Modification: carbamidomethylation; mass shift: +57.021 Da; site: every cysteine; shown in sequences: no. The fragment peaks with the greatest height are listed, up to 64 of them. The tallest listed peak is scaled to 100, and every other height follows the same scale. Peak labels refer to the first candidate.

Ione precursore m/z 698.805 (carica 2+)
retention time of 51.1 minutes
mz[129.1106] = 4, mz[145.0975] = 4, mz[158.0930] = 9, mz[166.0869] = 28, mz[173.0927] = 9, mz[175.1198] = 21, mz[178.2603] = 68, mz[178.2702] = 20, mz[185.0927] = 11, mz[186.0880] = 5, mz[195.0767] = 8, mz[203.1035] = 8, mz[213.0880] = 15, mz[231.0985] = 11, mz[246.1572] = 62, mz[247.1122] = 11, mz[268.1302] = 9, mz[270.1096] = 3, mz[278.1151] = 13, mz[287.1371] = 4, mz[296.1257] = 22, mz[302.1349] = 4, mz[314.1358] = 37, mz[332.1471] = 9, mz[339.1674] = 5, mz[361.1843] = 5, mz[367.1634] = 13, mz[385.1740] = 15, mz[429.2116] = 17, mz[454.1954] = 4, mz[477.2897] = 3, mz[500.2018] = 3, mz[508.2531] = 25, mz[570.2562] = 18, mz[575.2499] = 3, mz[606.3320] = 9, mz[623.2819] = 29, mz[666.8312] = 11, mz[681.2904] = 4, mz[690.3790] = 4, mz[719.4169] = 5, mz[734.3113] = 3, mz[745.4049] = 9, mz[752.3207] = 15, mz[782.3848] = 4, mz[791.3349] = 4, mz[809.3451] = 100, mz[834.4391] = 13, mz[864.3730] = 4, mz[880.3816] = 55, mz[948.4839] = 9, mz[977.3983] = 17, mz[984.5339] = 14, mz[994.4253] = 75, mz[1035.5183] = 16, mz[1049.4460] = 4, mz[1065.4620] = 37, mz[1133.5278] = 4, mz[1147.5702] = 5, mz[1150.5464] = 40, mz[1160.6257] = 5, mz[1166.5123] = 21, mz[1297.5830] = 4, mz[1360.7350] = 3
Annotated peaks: y1 +R = 175.12; y2 +A = 246.16; y3 +D = 361.18; y4 +F = 508.25; y5 +D = 623.28; y6 +E = 752.32; y7 +G = 809.35; y8 +A = 880.38; y9 +N = 994.43; y10 +A = 1065.46; y11 +T = 1166.51; b2 +ET = 231.10; b3 +T = 332.15; y1-NH3 = 158.09; y6-H2O = 734.31; y7-H2O = 791.33; y9-NH3 = 977.40; y11-NH3++ = 575.25; b2-H2O = 213.09; b3-H2O = 314.14; b4-H2O = 385.17; b5-NH3 = 500.20; b6-H2O = 570.26; a2 = 203.10; int(TA-CO) = 145.10; int(TA) = 173.09; int(AN) = 186.09; int(TAN) = 287.14
Sequence: ETTANAGEDFDAR (prob. 0.99)
Mods: none
Molecular formula: C56H85N17O25
Calculated monoisotopic mass: 1395.5903 Da
Explained intensity: 60%
Backbone bonds with an ion: 11 of 12
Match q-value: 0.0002
Source protein: Hypothetical conserved protein (RHE_CH01156, Q2KB25)
Protein positions: 18-30
Taxon: Rhizobium etli

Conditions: Derived from Rhizobium etli CFN 42. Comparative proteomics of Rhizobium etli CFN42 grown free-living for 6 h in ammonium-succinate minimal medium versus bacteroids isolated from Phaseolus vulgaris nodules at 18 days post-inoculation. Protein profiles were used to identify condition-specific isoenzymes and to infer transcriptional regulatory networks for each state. Proteins were cut into peptides with trypsin. Fragment spectra were generated by HCD and measured on LTQ.